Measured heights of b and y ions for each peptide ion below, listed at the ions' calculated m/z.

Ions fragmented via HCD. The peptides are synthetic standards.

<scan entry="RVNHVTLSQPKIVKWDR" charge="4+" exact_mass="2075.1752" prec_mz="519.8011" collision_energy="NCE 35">
<MZ>1256.711 1169.679 1041.620 1035.569 944.568 907.511 820.479 816.473 785.459 736.938 735.925 707.395 703.389 687.404 685.401 634.695 630.862 628.859 606.347 604.320 566.815 521.314 518.288 507.279 476.225 472.787 458.605 457.270 454.259 410.743 408.740 370.220 354.201 352.198 303.677 302.664 290.146 256.177 254.143 175.119</MZ>
<RelativeIntensity>46 12 284 59 49 26 15 217 43 93 418 40 374 17 156 12 134 186 61 226 97 241 60 999 180 29 24 13 98 67 24 286 203 21 153 9 42 11 424 359</RelativeIntensity>
<label>"y10" "y9" "y8" "b9" "y7" "b8" "b7" "y6" "y13(2+)" "b13(2+)" "y12(2+)" "b6" "y5" "b12(2+)" "y11(2+)" "b16(3+)" "b11(2+)" "y10(2+)" "b5" "y4" "b10(2+)" "y8(2+)" "b9(2+)" "b4" "y3" "y7(2+)" "b12(3+)" "y11(3+)" "b8(2+)" "b7(2+)" "y6(2+)" "b3" "b6(2+)" "y5(2+)" "b5(2+)" "y4(2+)" "y2" "b2" "b4(2+)" "y1"</label>
</scan>

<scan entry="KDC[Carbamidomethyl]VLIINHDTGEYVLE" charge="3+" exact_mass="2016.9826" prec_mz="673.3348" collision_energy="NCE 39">
<MZ>956.523 842.480 829.896 748.364 729.396 683.843 655.332 616.312 604.808 547.295 503.228 404.160 261.145 244.129 148.060</MZ>
<RelativeIntensity>63 108 60 365 222 100 113 191 246 72 99 91 650 181 999</RelativeIntensity>
<label>"b8" "b7" "b14(2+)" "b13(2+)" "b6" "b12(2+)" "b11(2+)" "b5" "b10(2+)" "b9(2+)" "b4" "b3" "y2" "b2" "y1"</label>
</scan>

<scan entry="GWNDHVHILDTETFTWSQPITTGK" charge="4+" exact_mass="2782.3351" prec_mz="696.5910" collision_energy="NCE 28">
<MZ>1118.584 1017.536 959.448 883.910 833.386 831.457 809.404 759.852 744.425 709.328 644.807 633.330 616.366 594.283 589.609 536.770 519.314 509.272 480.228 423.686 406.230 308.687 305.182 204.134 147.113</MZ>
<RelativeIntensity>67 144 86 382 161 449 45 348 130 191 67 27 999 62 34 47 37 68 76 37 164 192 83 86 93</RelativeIntensity>
<label>"y10" "y9" "b8" "b15(2+)" "b14(2+)" "y8" "y21(3+)" "b13(2+)" "y7" "b12(2+)" "b11(2+)" "y11(2+)" "y6" "b10(2+)" "b15(3+)" "b9(2+)" "y5" "y9(2+)" "b8(2+)" "b7(2+)" "y4" "y6(2+)" "y3" "y2" "y1"</label>
</scan>

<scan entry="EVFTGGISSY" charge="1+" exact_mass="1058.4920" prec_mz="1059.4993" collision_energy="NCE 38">
<MZ>704.361 684.320 591.277 534.256 477.234 469.229 376.187 356.145 269.113 229.118 182.081</MZ>
<RelativeIntensity>4 3 62 14 44 8 175 93 296 999 420</RelativeIntensity>
<label>"b7" "y7" "b6" "b5" "b4" "y4" "b3" "y3" "y2" "b2" "y1"</label>
</scan>

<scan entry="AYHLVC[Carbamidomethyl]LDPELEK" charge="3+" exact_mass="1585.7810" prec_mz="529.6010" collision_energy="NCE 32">
<MZ>972.461 857.434 843.446 758.379 744.350 730.362 615.335 584.319 518.282 502.242 486.734 485.251 389.239 372.679 372.167 365.685 308.171 292.663 276.155 243.129 235.108 147.113</MZ>
<RelativeIntensity>84 45 57 27 356 177 999 348 135 22 21 315 259 128 306 29 450 23 100 102 28 236</RelativeIntensity>
<label>"b8" "b7" "y7" "y12(2+)" "b6" "y6" "y5" "b5" "y4" "y8(2+)" "b8(2+)" "b4" "y3" "b6(2+)" "b3" "y6(2+)" "y5(2+)" "b5(2+)" "y2" "b4(2+)" "b2" "y1"</label>
</scan>

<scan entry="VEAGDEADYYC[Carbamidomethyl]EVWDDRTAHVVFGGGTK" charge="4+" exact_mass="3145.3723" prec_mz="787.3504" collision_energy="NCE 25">
<MZ>1344.702 1338.095 1273.574 1238.055 1180.542 1099.010 1017.479 1016.442 973.428 949.749 937.463 930.742 901.489 892.399 872.942 849.385 825.706 823.408 764.430 733.009 730.368 678.655 672.855 672.284 665.362 625.311 615.341 601.246 582.297 566.293 472.204 451.248 419.225 362.203 357.177 300.155 229.118 147.113</MZ>
<RelativeIntensity>22 37 193 326 246 440 463 42 493 209 181 55 42 139 167 212 89 362 108 89 151 45 132 17 139 19 51 25 18 130 36 44 67 17 29 135 999 37</RelativeIntensity>
<label>"y13" "y23(2+)" "y22(2+)" "y21(2+)" "y20(2+)" "y19(2+)" "y18(2+)" "y27(3+)" "y26(3+)" "y25(3+)" "y17(2+)" "y24(3+)" "y9" "y23(3+)" "y16(2+)" "y22(3+)" "y21(3+)" "y15(2+)" "y8" "y19(3+)" "y14(2+)" "y18(3+)" "y13(2+)" "b7" "y7" "y17(3+)" "y12(2+)" "b6" "y16(3+)" "y6" "b5" "y9(2+)" "y5" "y4" "b4" "b3" "b2" "y1"</label>
</scan>

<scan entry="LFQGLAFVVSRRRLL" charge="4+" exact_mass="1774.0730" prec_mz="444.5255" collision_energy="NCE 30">
<MZ>757.968 693.938 665.427 608.885 573.367 554.670 505.647 499.833 462.961 443.954 406.259 382.580 333.558 261.160 245.186 132.102</MZ>
<RelativeIntensity>151 999 167 412 193 472 405 82 502 51 79 34 19 134 20 49</RelativeIntensity>
<label>"y13(2+)" "y12(2+)" "y11(2+)" "y10(2+)" "y9(2+)" "y14(3+)" "y13(3+)" "y8(2+)" "y12(3+)" "y11(3+)" "y10(3+)" "y9(3+)" "y8(3+)" "b2" "y2" "y1"</label>
</scan>

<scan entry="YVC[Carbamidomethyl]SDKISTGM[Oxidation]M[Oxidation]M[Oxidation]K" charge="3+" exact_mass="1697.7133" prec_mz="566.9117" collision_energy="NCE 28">
<MZ>1074.499 1054.487 946.404 866.408 833.320 768.332 753.324 746.288 718.798 645.240 638.783 629.776 625.229 595.267 588.219 537.753 527.747 441.184 423.170 417.164 373.648 294.148 263.139 147.113</MZ>
<RelativeIntensity>10 7 38 18 118 165 25 43 999 53 143 23 11 28 11 19 11 14 49 13 18 9 199 42</RelativeIntensity>
<label>"y9" "b9" "y8" "b7" "y7" "y13(2+)" "b6" "y6" "y12(2+)" "y5" "y11(2+)" "b11(2+)" "b5" "y10(2+)" "y4" "y9(2+)" "b9(2+)" "y3" "b3" "y7(2+)" "y6(2+)" "y2" "b2" "y1"</label>
</scan>

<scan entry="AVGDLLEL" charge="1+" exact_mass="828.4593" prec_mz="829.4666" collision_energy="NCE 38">
<MZ>569.329 456.245 374.229 343.161 261.145 228.134 171.113 132.102</MZ>
<RelativeIntensity>21 284 18 987 42 213 999 56</RelativeIntensity>
<label>"b6" "b5" "y3" "b4" "y2" "b3" "b2" "y1"</label>
</scan>

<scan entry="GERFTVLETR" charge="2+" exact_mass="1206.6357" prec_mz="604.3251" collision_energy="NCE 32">
<MZ>1033.531 932.484 865.478 803.441 718.409 690.357 617.362 591.289 575.814 518.293 517.269 511.293 490.241 466.745 405.209 402.224 345.682 343.172 276.167 187.071 175.119</MZ>
<RelativeIntensity>54 564 185 116 138 73 83 21 8 80 6 271 13 4 42 5 4 103 999 71 182</RelativeIntensity>
<label>"b9" "b8" "y7" "b7" "y6" "b6" "y5" "b5" "y9(2+)" "y4" "b9(2+)" "y8(2+)" "b4" "b8(2+)" "y3" "b7(2+)" "b6(2+)" "b3" "y2" "b2" "y1"</label>
</scan>

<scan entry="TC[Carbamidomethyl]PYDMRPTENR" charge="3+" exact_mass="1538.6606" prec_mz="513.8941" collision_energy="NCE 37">
<MZ>639.798 616.305 591.272 519.252 509.740 452.227 418.204 386.707 308.656 289.162 262.086 175.119</MZ>
<RelativeIntensity>999 349 165 19 116 980 14 25 35 215 156 209</RelativeIntensity>
<label>"y10(2+)" "y5" "y9(2+)" "y4" "y8(2+)" "y7(2+)" "y3" "y6(2+)" "y5(2+)" "y2" "b2" "y1"</label>
</scan>

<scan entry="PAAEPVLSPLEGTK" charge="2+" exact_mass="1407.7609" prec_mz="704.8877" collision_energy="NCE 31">
<MZ>1311.715 1240.678 1169.641 1040.599 943.546 844.477 765.414 731.393 656.361 644.361 565.298 520.803 466.230 434.225 369.177 305.182 248.160 240.134 169.097 147.113</MZ>
<RelativeIntensity>68 171 82 999 92 159 37 237 45 281 61 153 33 49 836 55 29 570 541 93</RelativeIntensity>
<label>"y13" "y12" "y11" "y10" "y9" "y8" "b8" "y7" "y13(2+)" "y6" "b6" "y10(2+)" "b5" "y4" "b4" "y3" "y2" "b3" "b2" "y1"</label>
</scan>